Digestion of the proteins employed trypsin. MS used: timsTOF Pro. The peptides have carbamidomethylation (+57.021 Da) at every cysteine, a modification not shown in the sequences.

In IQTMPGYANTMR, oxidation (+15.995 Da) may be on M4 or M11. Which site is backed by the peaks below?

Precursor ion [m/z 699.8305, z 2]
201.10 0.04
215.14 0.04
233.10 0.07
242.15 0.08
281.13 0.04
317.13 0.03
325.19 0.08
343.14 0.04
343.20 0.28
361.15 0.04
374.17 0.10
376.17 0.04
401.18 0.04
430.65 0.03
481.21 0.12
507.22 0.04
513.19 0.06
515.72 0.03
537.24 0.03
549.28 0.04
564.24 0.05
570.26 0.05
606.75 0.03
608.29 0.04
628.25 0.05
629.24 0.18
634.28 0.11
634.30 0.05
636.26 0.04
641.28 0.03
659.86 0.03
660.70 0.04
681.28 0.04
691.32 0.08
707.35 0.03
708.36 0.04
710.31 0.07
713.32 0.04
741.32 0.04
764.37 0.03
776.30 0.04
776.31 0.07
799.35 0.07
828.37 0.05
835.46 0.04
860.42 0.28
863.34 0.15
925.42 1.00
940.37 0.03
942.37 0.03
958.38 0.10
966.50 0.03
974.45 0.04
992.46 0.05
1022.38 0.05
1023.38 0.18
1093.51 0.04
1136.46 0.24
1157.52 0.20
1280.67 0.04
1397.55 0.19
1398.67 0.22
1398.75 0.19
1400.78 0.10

The site of modification is M11; the peptide is IQTMPGYANTM[+15.9949]R. Compatible with y5 at 608.29, y7 at 828.37 and y8 at 925.42: M11. Not compatible: M4.

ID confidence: 99%
Matched peaks:
m/z 925.42: y8
m/z 343.20: b3
m/z 1157.52: y10
m/z 634.28: y11-H2O^2+
m/z 325.19: b3-H2O
m/z 691.32: precursor-NH3^2+
m/z 242.15: b2
m/z 828.37: y7
m/z 570.26: y10-H2O^2+
m/z 1093.51: y10-CH4SO
m/z 608.29: y5
m/z 764.37: y7-CH4SO
m/z 537.24: y4